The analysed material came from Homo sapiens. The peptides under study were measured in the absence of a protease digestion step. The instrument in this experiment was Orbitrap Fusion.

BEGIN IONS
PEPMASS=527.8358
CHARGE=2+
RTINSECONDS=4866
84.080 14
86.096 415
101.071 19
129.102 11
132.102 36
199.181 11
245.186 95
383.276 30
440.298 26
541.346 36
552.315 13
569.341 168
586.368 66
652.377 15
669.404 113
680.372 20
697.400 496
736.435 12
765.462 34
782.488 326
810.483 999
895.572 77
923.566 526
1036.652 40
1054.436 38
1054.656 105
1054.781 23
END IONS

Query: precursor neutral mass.
Applying (m/z − 1.00728) × 2 yields 1053.657 Da.

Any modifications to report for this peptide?
Nope.

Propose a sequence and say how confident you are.
RLLGEQIIL
Assignment confidence: 0.99
Next best: none

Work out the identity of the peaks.
86.096 [L/I immonium], 101.071 [Q immonium], 132.102 [y1], 245.186 [y2], 383.276 [b3], 440.298 [b4], 541.346 [a5], 552.315 [b5-NH3], 569.341 [b5], 669.404 [a6], 680.372 [b6-NH3], 697.400 [b6], 782.488 [a7], 810.483 [b7], 895.572 [a8], 923.566 [b8], 1054.656 [precursor]

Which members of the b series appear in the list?
b3, b4, b5, b6, b7 and b8.

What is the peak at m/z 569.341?
The ion b5 accounts for m/z 569.341: the first 5 residues (RLLGE), charge 1+.

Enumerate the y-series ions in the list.
y1 and y2.